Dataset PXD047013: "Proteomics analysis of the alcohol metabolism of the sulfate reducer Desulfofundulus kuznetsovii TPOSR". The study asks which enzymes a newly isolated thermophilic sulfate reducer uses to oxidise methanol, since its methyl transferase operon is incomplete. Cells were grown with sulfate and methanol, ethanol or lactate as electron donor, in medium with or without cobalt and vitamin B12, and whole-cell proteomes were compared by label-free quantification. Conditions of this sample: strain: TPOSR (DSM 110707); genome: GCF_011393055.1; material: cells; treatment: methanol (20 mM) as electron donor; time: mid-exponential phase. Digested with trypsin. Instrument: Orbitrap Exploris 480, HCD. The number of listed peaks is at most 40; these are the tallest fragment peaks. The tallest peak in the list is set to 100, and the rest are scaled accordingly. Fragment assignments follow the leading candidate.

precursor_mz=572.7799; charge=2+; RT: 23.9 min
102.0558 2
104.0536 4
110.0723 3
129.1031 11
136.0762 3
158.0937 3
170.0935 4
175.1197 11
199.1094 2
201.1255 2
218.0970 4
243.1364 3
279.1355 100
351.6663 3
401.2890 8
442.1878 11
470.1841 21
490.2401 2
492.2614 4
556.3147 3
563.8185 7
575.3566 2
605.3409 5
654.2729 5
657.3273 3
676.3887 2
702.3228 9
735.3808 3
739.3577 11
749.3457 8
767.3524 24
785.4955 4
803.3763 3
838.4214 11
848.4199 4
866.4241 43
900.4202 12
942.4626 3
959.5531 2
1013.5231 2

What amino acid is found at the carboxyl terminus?
Tyrosine, i.e. Y.

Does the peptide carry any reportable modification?
Nope.

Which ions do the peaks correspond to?
y2 279.1355
y10 1013.5231
b5 470.1841
b7 654.2729
b8 767.3524
b9 866.4241
b8-H2O 749.3457
b9-H2O 848.4199
a5 442.1878
a8 739.3577
int SI 201.1255
imm. M 104.0536
imm. H 110.0723
imm. Y 136.0762

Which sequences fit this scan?
MGSGHPSIVPY
How sure: near certain
Alternative assignments: none

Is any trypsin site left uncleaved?
None were missed.

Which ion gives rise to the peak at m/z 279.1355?
The signal at m/z 279.1355 corresponds to y2, namely the last 2 residues (PY), charge 1+.

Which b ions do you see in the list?
b5, b7, b8 and b9.

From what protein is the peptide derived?
Formyl-CoA transferase (SAMN02745219_00005, A0A1M6A4X7, Desulfofundulus thermosubterraneus), residues 231 to 241.